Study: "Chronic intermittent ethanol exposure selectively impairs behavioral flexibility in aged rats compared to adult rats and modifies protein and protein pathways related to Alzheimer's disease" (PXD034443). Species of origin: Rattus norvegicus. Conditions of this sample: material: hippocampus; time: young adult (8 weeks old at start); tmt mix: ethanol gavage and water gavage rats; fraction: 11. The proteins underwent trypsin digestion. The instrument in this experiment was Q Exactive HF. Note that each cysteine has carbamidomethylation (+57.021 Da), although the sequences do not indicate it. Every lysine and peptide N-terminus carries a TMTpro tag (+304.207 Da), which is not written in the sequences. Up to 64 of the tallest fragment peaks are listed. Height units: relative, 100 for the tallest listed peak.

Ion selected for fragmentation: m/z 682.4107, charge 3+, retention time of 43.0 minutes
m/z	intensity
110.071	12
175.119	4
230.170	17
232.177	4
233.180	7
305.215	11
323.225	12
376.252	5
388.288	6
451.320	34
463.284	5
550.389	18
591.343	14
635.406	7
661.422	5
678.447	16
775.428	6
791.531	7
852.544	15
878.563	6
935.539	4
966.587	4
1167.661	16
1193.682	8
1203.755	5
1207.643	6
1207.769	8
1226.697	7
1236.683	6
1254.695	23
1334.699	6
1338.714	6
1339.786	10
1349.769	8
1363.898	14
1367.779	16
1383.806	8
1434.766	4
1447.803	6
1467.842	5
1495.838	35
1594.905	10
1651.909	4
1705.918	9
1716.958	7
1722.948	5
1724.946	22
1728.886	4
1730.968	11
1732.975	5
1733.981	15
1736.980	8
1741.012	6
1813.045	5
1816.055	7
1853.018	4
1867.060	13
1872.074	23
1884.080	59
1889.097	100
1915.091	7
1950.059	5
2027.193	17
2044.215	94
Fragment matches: 305.215 intact tag, 451.320 y1, 550.389 y2, 661.422 y3-NH3, 678.447 y3, 791.531 y4, 852.544 b2, 878.563 y5, 966.587 b3, 1167.661 b5, 1193.682 y8, 1226.697 a6, 1236.683 b6-H2O, 1254.695 b6, 1339.786 a7, 1349.769 b7-H2O, 1367.779 b7, 1467.842 a8, 1495.838 b8, 1594.905 b9
Peptide: KDNSNSLQVK
Confidence: confident
PTMs: only the fixed ones | Chemical formula: C70[13C]21H156N18[15N]6O27 | Calculated mass: 2044.2098 Da | Error: +0.2 ppm | Matched intensity: 30% | Cleavages seen: 7 of 9 | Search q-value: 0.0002 | Neutral mass: 2044.210 Da | Order not shown by the fragments: K1-D2, S4-N5